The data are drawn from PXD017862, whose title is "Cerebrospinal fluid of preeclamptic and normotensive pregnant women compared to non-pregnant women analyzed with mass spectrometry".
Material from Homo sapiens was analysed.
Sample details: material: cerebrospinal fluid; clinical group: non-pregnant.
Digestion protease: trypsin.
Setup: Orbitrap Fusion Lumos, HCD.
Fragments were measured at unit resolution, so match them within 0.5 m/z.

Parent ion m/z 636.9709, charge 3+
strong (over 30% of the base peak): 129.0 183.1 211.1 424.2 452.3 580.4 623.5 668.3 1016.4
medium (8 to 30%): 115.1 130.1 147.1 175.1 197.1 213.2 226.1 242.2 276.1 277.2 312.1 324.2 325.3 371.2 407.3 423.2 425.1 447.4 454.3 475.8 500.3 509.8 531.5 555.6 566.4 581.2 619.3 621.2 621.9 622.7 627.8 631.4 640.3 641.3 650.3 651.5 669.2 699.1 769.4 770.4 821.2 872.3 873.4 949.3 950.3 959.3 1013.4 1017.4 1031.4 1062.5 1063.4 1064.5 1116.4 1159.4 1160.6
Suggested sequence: EDARPVPQGSCQSELHR
Certainty: 0.99
Modified residues: none
Chemical formula: C77H125N27O28S
Explained intensity: 26%
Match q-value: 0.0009
Marked peaks:
y1: 175.1
y2: 312.1
y3^2: 213.2
y5: 641.3
y6: 769.4
y7: 872.3
y8: 959.3
y9: 1016.4
y11^2: 621.2
b6: 668.3
b8^2: 447.4
b9^2: 475.8
b6-H2O: 650.3
a6: 640.3
b6 13C: 669.2
y6 13C: 770.4
y7 13C: 873.4
y9 13C: 1017.4